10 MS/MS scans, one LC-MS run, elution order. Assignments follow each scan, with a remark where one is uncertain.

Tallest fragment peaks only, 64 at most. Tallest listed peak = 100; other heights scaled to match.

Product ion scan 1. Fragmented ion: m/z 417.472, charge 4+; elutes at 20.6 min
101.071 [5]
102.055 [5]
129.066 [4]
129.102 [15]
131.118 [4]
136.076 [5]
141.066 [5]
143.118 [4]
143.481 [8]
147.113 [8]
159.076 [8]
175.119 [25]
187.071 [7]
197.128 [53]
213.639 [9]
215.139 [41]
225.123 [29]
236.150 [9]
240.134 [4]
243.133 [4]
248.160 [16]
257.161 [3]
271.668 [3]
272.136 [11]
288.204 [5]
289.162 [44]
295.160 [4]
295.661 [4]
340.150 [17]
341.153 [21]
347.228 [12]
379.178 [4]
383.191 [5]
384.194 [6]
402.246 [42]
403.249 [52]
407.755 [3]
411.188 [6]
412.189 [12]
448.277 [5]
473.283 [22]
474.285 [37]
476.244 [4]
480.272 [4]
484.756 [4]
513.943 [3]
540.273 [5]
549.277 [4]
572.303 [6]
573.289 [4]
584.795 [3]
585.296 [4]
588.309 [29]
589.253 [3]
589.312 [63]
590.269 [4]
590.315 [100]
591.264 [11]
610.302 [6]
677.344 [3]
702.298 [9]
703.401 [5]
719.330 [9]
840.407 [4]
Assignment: (cam)-AKEIAEKYNDTVTK (very weak); AK(cam)EIAEKYNDTVTK (very weak)
Observed mass: 1665.859 Da
Fragment annotation for the first candidate: 147.113 y1 +K; 248.160 y2 +T; 347.228 y3 +V; 448.277 y4 +T; 677.344 y6 +ND; 840.407 y7 +Y; 484.756 y8²⁺ +K; 549.277 y9²⁺ +E; 584.795 y10²⁺ +A; 129.066 b1 +(cam)-A; 257.161 b2 +K; 610.302 b10²⁺; 129.102 y1-H2O; 476.244 y8-NH3²⁺; 540.273 y9-H2O²⁺; 240.134 b2-NH3; 101.071 a1; 102.055 imm E; 136.076 imm Y; 585.296 y10²⁺+i

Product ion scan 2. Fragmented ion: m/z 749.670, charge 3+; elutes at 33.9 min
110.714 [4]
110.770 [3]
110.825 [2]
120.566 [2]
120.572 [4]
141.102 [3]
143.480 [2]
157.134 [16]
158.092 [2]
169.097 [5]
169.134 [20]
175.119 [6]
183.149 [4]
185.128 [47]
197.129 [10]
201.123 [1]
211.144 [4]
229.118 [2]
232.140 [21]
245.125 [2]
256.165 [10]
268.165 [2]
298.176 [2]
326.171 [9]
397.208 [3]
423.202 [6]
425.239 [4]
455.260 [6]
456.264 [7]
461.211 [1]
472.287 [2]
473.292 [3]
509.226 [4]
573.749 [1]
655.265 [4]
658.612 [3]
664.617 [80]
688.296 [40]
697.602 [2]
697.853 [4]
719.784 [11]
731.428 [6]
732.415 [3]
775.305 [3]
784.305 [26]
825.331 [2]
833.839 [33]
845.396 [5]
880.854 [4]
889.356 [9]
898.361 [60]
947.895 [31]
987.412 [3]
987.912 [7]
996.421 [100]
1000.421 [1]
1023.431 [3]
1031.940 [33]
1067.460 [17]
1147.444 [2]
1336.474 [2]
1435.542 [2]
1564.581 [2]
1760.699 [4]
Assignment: LAAPVEVEEM(diox)EGDNNRNDGR (strong)
Molecular formula: C88H143N29O38S
Theoretical neutral mass: 2245.9870 Da
Bonds covered: 15 of 19
Observed mass: 2245.988 Da
Fragment annotation: 175.119 y1 +R; 232.140 y2 +G; 461.211 y4 +ND; 845.396 y7 +NNR; 423.202 y7²⁺; 509.226 y9²⁺ +GD; 573.749 y10²⁺ +E; 655.265 y11²⁺ +M(diox); 719.784 y12²⁺ +E; 784.305 y13²⁺ +E; 833.839 y14²⁺ +V; 898.361 y15²⁺ +E; 947.895 y16²⁺ +V; 996.421 y17²⁺ +P; 664.617 y17³⁺; 1031.940 y18²⁺ +A; 688.296 y18³⁺; 1067.460 y19²⁺ +A; 185.128 b2 +LA; 256.165 b3 +A; 158.092 y1-NH3; 1000.421 y9-NH3; 775.305 y13-H2O²⁺; 825.331 y14-NH3²⁺; 889.356 y15-H2O²⁺; 987.412 y17-H2O²⁺; 987.912 y17-NH3²⁺; 1023.431 y18-NH3²⁺; 157.134 a2; 141.102 internal AP-CO; 169.097 internal AP; 169.134 internal PV-CO; 197.129 internal PV; 201.123 internal VE-CO; 229.118 internal VE; 268.165 internal APV; 326.171 internal PVE; 397.208 internal APVE; 425.239 internal PVEV

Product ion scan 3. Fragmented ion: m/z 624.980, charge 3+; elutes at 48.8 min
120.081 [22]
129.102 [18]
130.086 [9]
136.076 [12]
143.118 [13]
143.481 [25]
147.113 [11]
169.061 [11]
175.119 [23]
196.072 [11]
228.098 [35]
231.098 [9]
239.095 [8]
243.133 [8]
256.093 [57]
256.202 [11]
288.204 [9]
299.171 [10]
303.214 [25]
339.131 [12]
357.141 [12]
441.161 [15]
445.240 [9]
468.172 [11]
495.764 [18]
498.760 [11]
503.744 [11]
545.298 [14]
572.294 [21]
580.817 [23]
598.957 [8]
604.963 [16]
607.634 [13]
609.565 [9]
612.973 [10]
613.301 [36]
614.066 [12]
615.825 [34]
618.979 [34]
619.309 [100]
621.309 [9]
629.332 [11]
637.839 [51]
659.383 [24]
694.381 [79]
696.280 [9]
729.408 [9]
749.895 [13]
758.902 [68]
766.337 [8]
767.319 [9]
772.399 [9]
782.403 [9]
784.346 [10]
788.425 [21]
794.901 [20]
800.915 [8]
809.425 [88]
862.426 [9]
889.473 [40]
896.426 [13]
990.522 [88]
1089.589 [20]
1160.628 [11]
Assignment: (+26)-DNTELNAVTTELQDRK (moderate)
Observed mass: 1871.918 Da
Fragment annotation: 147.113 y1 +K; 303.214 y2 +R; 659.383 y5 +LQD; 788.425 y6 +E; 889.473 y7 +T; 445.240 y7²⁺; 990.522 y8 +T; 495.764 y8²⁺; 1089.589 y9 +V; 545.298 y9²⁺; 1160.628 y10 +A; 580.817 y10²⁺; 637.839 y11²⁺ +N; 694.381 y12²⁺ +L; 758.902 y13²⁺ +E; 809.425 y14²⁺ +T; 256.093 b2 +(+26)-DN; 357.141 b3 +T; 784.346 b7; 129.102 y1-H2O; 130.086 y1-NH3; 749.895 y13-H2O²⁺; 800.915 y14-NH3²⁺; 339.131 b3-H2O; 468.172 b4-H2O; 696.280 b6-NH3; 766.337 b7-H2O; 767.319 b7-NH3; 228.098 a2; 618.979 prec-H2O³⁺; 619.309 prec-NH3³⁺; 231.098 internal TE; 243.133 internal EL; 299.171 internal LNA

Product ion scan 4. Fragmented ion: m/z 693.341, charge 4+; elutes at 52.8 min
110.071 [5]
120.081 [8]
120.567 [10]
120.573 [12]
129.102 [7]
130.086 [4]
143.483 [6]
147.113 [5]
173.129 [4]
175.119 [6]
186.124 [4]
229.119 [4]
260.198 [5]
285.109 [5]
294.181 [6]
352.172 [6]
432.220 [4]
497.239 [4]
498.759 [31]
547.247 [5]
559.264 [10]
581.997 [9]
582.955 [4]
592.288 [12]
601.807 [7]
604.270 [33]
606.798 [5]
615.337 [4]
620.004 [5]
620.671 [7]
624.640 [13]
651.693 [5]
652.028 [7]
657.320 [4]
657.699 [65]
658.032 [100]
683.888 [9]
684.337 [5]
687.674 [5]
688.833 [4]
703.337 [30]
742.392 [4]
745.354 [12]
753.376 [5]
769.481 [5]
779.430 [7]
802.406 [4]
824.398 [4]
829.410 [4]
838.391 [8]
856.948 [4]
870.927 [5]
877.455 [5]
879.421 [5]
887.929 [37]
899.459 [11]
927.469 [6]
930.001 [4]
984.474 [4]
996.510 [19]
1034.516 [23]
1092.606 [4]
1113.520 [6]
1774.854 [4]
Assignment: (+26)-EEIQNIGKNDNAHWVPPVVGDQER (moderate)
Observed mass: 2769.335 Da
Fragment annotation: 175.119 y1 +R; 432.220 y3 +QE; 547.247 y4 +D; 604.270 y5 +G; 703.337 y6 +V; 352.172 y6²⁺; 802.406 y7 +V; 899.459 y8 +P; 996.510 y9 +P; 498.759 y9²⁺; 285.109 b2 +(+26)-EE; 753.376 b6; 745.354 b13²⁺; 497.239 b13³⁺; 838.391 b14²⁺ +W; 559.264 b14³⁺; 1774.854 b15 +V; 887.929 b15²⁺; 592.288 b15³⁺; 624.640 b16³⁺ +P; 1034.516 b18²⁺ +PV; 879.421 b15-NH3²⁺; 186.124 internal GK; 294.181 internal VPP; 110.071 imm H

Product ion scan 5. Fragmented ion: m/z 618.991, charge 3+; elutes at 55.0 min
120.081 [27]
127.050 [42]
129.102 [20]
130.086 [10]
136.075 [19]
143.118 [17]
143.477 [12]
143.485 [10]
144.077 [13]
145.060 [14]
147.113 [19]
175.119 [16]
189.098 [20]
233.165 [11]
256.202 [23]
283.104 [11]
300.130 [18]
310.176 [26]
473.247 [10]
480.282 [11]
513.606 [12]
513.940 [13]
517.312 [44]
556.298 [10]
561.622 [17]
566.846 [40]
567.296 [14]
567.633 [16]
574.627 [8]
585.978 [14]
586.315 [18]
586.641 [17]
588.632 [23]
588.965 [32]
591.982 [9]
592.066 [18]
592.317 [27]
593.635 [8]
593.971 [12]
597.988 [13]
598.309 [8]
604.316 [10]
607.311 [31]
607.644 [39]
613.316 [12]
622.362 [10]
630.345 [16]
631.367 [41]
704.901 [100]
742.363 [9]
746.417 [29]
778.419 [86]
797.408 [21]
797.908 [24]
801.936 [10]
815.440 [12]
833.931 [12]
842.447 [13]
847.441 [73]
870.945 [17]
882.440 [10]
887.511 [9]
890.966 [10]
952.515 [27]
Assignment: (cam)-NQM(ox)FEVGNRLLGIYK (weak)
Observed mass: 1853.951 Da
Fragment annotation: 147.113 y1 +K; 310.176 y2 +Y; 480.282 y4 +GI; 517.312 y9²⁺; 566.846 y10²⁺ +V; 631.367 y11²⁺ +E; 704.901 y12²⁺ +F; 778.419 y13²⁺ +M(ox); 842.447 y14²⁺ +Q; 300.130 b2 +(cam)-NQ; 129.102 y1-H2O; 130.086 y1-NH3; 622.362 y11-H2O²⁺; 746.417 y13-CH4SO²⁺; 833.931 y14-NH3²⁺; 283.104 b2-NH3; 144.077 a1; 613.316 prec-NH3³⁺; 120.081 imm F; 136.075 imm Y

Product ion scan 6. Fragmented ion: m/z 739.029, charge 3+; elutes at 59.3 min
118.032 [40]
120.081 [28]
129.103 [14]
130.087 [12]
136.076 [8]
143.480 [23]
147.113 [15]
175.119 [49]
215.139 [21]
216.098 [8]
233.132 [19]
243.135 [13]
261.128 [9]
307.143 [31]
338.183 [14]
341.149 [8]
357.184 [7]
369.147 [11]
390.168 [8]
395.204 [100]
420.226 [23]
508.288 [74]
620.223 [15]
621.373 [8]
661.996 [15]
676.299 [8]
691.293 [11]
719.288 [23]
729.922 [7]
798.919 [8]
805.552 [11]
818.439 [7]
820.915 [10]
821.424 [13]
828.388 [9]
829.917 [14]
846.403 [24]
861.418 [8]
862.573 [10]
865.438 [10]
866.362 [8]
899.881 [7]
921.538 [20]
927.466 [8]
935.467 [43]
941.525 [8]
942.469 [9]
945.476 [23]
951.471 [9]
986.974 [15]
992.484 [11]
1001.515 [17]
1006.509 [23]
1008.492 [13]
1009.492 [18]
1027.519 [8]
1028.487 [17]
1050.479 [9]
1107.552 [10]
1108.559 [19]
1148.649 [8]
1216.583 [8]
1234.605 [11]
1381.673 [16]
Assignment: EINEAFM(ox)TDPEKFM(ox)LLVR (weak)
Observed mass: 2214.065 Da
Fragment annotation: 175.119 y1 +R; 1148.649 y9; 829.917 y13²⁺; 865.438 y14²⁺ +A; 986.974 y16²⁺ +NE; 243.135 b2 +EI; 357.184 b3 +N; 820.915 y13-H2O²⁺; 215.139 a2; 120.081 imm F; 821.424 y13-H2O²⁺+i

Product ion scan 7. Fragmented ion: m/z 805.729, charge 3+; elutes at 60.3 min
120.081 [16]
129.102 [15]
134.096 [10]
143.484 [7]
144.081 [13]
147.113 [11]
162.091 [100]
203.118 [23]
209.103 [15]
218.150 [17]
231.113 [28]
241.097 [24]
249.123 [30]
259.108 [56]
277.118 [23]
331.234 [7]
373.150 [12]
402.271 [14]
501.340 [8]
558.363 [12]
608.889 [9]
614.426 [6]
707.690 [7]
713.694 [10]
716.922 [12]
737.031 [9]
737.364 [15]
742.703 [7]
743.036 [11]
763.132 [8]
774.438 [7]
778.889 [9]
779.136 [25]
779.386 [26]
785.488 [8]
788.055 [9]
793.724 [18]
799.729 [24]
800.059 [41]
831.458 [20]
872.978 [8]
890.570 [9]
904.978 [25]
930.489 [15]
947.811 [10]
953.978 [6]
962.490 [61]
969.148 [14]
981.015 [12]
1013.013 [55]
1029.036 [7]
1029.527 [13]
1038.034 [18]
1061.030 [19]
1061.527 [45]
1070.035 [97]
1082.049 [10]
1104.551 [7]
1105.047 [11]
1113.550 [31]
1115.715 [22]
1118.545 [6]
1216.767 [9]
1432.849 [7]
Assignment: (ac)-FSNTDM(ox)NDSETPKYLLVALAK (strong)
Molecular formula: C106H167N25O37S
Theoretical neutral mass: 2414.1675 Da
Bonds covered: 17 of 20
Observed mass: 2414.165 Da
Fragment annotation: 147.113 y1 +K; 218.150 y2 +A; 331.234 y3 +L; 402.271 y4 +A; 501.340 y5 +V; 614.426 y6 +L; 890.570 y8 +YL; 1115.715 y10 +PK; 558.363 y10²⁺; 1216.767 y11 +T; 608.889 y11²⁺; 1432.849 y13 +SE; 716.922 y13²⁺; 774.438 y14²⁺ +D; 831.458 y15²⁺ +N; 904.978 y16²⁺ +M(ox); 962.490 y17²⁺ +D; 1013.013 y18²⁺ +T; 1070.035 y19²⁺ +N; 713.694 y19³⁺; 1113.550 y20²⁺ +S; 742.703 y20³⁺; 277.118 b2 +(ac)-FS; 129.102 y1-H2O; 872.978 y16-CH4SO²⁺; 930.489 y17-CH4SO²⁺; 953.978 y17-NH3²⁺; 981.015 y18-CH4SO²⁺; 1038.034 y19-CH4SO²⁺; 1061.030 y19-H2O²⁺; 1061.527 y19-NH3²⁺; 1104.551 y20-H2O²⁺; 1105.047 y20-NH3²⁺; 259.108 b2-H2O; 373.150 b3-H2O; 162.091 a1; 249.123 a2; 799.729 prec-H2O³⁺; 800.059 prec-NH3³⁺; 120.081 imm F; 743.036 y20³⁺+i

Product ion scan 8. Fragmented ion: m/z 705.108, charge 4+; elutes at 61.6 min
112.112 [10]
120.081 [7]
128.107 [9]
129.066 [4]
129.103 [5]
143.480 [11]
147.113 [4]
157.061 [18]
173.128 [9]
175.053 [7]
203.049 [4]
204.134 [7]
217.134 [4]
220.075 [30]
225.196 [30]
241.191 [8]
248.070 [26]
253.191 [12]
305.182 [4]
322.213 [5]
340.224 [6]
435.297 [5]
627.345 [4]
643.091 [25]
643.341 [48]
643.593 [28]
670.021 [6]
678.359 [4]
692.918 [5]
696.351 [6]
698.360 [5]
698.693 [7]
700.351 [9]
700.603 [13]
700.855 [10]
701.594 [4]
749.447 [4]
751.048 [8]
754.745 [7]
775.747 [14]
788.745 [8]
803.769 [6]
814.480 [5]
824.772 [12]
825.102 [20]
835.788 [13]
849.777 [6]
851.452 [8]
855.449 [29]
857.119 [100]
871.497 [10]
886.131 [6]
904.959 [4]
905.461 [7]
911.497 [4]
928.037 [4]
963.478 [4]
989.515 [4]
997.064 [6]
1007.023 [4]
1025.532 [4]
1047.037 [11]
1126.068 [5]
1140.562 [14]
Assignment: C(cam)SPFGM(ox)EHLDEIVVQRIITAQATGK with an M+1 precursor (strong)
Molecular formula: C121H198N34O39S2
Theoretical neutral mass: 2815.3997 Da
Bonds covered: 10 of 24
Observed mass: 2816.403 Da (M+1 peak)
Fragment annotation: 147.113 y1 +K; 204.134 y2 +G; 305.182 y3 +T; 692.918 y13²⁺; 871.497 y16²⁺ +DEI; 928.037 y17²⁺ +L; 775.747 y21³⁺; 824.772 y22³⁺ +F; 857.119 y23³⁺ +P; 643.091 y23⁴⁺; 886.131 y24³⁺ +S; 248.070 b2 +C(cam)S; 129.103 y1-H2O; 220.075 a2; 700.351 prec-H2O⁴⁺; 700.603 prec-NH3⁴⁺; 120.081 imm F; 643.341 y23⁴⁺+i; 643.593 y23⁴⁺+2i; 700.855 prec-NH3⁴⁺+i; 825.102 y22³⁺+i

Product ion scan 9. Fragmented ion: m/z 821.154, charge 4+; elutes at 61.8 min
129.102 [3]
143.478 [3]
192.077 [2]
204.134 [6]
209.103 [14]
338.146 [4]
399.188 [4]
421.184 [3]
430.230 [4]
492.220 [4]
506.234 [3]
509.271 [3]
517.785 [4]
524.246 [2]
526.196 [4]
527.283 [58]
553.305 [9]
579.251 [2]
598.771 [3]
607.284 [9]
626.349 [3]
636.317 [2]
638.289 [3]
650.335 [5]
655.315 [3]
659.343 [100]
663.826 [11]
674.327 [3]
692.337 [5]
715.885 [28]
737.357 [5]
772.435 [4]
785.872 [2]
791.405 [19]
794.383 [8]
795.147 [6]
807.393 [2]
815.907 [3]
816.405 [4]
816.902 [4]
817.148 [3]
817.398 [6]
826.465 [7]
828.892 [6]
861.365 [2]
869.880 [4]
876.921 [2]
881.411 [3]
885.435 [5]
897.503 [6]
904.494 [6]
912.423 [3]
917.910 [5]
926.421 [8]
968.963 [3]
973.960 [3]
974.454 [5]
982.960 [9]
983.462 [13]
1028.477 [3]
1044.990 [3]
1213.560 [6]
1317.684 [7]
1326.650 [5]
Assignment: AHESVNKDFGQIFNC(triox)LLPDAHASLVPPEGK (strong)
Molecular formula: C144H221N39O47S
Theoretical neutral mass: 3280.5823 Da
Bonds covered: 21 of 29
Observed mass: 3280.587 Da
Fragment annotation: 204.134 y2 +GK; 430.230 y4 +PE; 527.283 y5 +P; 626.349 y6 +V; 826.465 y8 +SL; 897.503 y9 +A; 517.785 y10²⁺ +H; 553.305 y11²⁺ +A; 1317.684 y13 +PD; 659.343 y13²⁺; 715.885 y14²⁺ +L; 772.435 y15²⁺ +L; 209.103 b2 +AH; 338.146 b3 +E; 524.246 b5 +SV; 638.289 b6 +N; 881.411 b8 +KD; 1028.477 b9 +F; 1213.560 b11 +GQ; 607.284 b11²⁺; 1326.650 b12 +I; 663.826 b12²⁺; 737.357 b13²⁺ +F; 794.383 b14²⁺ +N; 869.880 b15²⁺ +C(triox); 926.421 b16²⁺ +L; 982.960 b17²⁺ +L; 129.102 y1-H2O; 509.271 y5-H2O; 650.335 y13-H2O²⁺; 506.234 b5-H2O; 598.771 b11-NH3²⁺; 655.315 b12-NH3²⁺; 785.872 b14-NH3²⁺; 861.365 b15-NH3²⁺; 917.910 b16-NH3²⁺; 973.960 b17-H2O²⁺; 974.454 b17-NH3²⁺; 816.902 prec-NH3⁴⁺; 421.184 internal PDAH; 492.220 internal PDAHA; 526.196 internal IFNC(triox); 579.251 internal PDAHAS; 817.148 prec-NH3⁴⁺+i; 817.398 prec-NH3⁴⁺+2i; 983.462 b17²⁺+i

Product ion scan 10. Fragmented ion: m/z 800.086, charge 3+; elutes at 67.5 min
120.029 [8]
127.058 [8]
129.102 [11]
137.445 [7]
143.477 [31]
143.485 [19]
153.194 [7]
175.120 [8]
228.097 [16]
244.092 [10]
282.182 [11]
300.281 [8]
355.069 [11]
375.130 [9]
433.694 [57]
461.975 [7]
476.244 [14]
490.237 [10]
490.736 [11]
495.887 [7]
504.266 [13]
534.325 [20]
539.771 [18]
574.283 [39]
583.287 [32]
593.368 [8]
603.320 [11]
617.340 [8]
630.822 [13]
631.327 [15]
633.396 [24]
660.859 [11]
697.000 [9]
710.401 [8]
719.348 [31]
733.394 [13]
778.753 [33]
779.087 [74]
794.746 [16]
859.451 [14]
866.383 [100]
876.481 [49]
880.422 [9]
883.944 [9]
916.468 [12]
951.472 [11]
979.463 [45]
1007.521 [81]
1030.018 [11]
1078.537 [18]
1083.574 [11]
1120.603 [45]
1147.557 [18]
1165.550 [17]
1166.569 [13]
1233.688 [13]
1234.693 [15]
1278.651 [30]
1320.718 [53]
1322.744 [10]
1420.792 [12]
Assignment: GVRD(cam)YAM(ox)IVSLLMNEVTSAKK (very weak); (cam)-GVRDYAM(ox)IVSLLMNEVTSAKK (very weak)
Observed mass: 2397.236 Da
Fragment annotation for the first candidate: 534.325 y5; 633.396 y6 +V; 876.481 y8 +NE; 1007.521 y9 +M; 504.266 y9²⁺; 1120.603 y10 +L; 1233.688 y11 +L; 1320.718 y12 +S; 660.859 y12²⁺; 710.401 y13²⁺ +V; 719.348 b6; 866.383 b7 +M(ox); 433.694 b7²⁺; 979.463 b8 +I; 490.237 b8²⁺; 1078.537 b9 +V; 539.771 b9²⁺; 583.287 b10²⁺ +S; 1278.651 b11 +L; 859.451 y8-NH3; 1147.557 b10-H2O; 574.283 b10-H2O²⁺; 630.822 b11-H2O²⁺; 129.102 a2; 951.472 a8; 778.753 prec-CH4SO³⁺; 244.092 internal NE; 375.130 internal MNE; 490.736 b8²⁺+i; 631.327 b11-H2O²⁺+i; 779.087 prec-CH4SO³⁺+i; 1234.693 y11+i

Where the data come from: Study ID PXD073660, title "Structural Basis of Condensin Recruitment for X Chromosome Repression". Sample origin: Caenorhabditis elegans. Sample details: treatment: BS3 cross-linking; dose: 0.5 mM BS3; extract: in-gel trypsin digest of cross-linked bands. Digestion of the proteins employed trypsin. These spectra were measured on Orbitrap Ascend.